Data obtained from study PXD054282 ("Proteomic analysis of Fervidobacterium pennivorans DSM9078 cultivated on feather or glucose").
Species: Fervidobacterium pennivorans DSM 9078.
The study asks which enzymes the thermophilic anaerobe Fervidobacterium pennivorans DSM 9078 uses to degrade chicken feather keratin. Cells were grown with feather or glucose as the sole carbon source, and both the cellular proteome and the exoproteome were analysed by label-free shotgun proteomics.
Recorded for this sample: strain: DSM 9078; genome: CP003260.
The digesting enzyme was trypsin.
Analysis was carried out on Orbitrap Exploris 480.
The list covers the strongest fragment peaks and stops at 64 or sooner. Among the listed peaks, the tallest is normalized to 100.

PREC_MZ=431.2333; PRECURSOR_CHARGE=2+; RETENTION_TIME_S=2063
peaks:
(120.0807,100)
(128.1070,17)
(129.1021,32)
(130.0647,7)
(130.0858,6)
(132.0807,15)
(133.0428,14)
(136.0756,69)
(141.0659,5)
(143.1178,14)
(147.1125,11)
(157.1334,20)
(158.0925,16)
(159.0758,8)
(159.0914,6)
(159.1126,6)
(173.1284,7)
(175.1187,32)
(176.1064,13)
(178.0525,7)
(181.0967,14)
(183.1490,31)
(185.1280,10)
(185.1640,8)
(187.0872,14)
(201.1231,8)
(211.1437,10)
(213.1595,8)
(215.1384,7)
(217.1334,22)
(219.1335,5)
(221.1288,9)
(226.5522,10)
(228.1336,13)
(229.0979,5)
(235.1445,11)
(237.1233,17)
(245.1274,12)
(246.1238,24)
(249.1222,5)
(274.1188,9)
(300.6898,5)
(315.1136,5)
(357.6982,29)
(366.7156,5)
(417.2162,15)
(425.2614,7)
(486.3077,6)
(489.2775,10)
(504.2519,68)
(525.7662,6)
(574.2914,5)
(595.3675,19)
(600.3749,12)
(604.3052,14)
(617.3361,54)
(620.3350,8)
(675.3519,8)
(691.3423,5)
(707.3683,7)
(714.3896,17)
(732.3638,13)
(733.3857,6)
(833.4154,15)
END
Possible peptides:
- FPLSANGR 99%
Elemental formula: C38H60N12O11 | Cleavages seen: 5 of 7 | Organism: Fervidobacterium pennivorans | Measured neutral mass: 860.452 Da | Stretches of unproven order: A5-G7
Assignments: 120.08 (F immonium); 158.09 (y1-NH3); 175.12 (y1); 217.13 (a2); 245.13 (b2); 357.70 (y7^2); 417.22 (y4); 504.25 (y5); 617.34 (y6); 714.39 (y7)